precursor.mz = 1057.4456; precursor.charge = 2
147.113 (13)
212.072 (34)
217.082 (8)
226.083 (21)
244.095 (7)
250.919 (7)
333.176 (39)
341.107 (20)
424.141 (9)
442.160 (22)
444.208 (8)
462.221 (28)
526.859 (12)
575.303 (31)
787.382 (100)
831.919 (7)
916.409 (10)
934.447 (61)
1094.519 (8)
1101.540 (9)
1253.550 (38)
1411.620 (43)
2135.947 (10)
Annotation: 147.11: y1+; 333.18: y3+; 462.22: y4+; 575.30: y5+; 787.38: y7+; 934.45: y8+; 1253.55: y11+; 1411.62: y13+; 244.10: b2+; 444.21: y4-H2O+; 226.08: b2-H2O+; 341.11: b3-H2O+; 442.16: b4-H2O+; 217.08: internal-DT
What it could be:
- ENDTDQGTGFDFPDIEGEK (confidence 0.99)
Mods: none
Formula: C89H128N22O38
Monoisotopic mass: 2112.8760 Da
Share of listed intensity explained: 81%
Protein: Putative sigma L-dependent transcriptional regulator YqiR (yqiR, P54529)
Residues: 621-639
Protein's organism: Bacillus subtilis
Order taken from the database: E1-N2, D3-Q6, G7-T8, G9-D11, P13-D14, G17-E18

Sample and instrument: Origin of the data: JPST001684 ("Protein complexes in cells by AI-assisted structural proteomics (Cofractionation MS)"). Organism: Bacillus subtilis subsp. subtilis str. 168. Recorded for this sample: strain: 168. Peptides were produced with trypsin as the protease. Data acquired on Q Exactive.